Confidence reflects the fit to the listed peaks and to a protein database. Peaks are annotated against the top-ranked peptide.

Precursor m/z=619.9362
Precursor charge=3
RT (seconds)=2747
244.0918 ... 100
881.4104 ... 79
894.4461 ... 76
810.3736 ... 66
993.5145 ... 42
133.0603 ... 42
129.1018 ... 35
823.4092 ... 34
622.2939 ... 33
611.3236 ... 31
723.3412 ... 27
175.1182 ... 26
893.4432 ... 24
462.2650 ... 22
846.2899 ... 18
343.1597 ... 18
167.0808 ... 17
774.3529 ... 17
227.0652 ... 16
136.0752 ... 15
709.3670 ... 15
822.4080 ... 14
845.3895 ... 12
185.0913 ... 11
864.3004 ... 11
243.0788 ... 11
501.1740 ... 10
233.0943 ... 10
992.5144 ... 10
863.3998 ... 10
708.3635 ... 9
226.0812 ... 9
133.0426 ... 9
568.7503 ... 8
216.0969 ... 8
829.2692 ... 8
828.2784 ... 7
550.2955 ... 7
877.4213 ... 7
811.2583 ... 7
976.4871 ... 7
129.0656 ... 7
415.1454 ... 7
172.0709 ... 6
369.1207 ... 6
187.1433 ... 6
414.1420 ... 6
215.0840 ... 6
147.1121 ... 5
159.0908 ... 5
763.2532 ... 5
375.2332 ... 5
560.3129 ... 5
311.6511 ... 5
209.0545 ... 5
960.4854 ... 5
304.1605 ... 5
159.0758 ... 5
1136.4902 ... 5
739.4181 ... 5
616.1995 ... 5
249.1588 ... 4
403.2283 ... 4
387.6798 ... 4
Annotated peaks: {"175.1182": "y_1 +R", "375.2332": "y_3 +TV", "462.2650": "y_4 +S", "622.2939": "y_5 +C(cam)", "311.6511": "y_5++", "723.3412": "y_6 +T", "810.3736": "y_7 +S", "881.4104": "y_8 +A", "763.2532": "b_7", "864.3004": "b_8 +T", "863.3998": "y_8-H2O", "976.4871": "y_9-H2O", "243.0788": "b_2-H2O", "414.1420": "b_4-H2O", "501.1740": "b_5-H2O", "616.1995": "b_6-H2O", "846.2899": "b_8-H2O", "233.0943": "a_2", "133.0426": "imm(C(cam))"}
Match: EMGNSDETIASTC(cam)STVR [0.99]
Molecular formula: C71H120N22O32S2; Monoisotopic mass: 1856.7880 Da; Error: -0.7 ppm; Share of listed intensity explained: 34%; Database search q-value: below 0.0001; Species: Sparus aurata; Observed mass: 1856.787 Da

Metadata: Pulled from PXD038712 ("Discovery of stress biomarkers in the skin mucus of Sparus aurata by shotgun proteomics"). The sample was obtained from Sparus aurata. Sample conditions: material: skin mucus; treatment: hypoxia. Enzyme used for proteolysis: trypsin. Instrument | Q Exactive.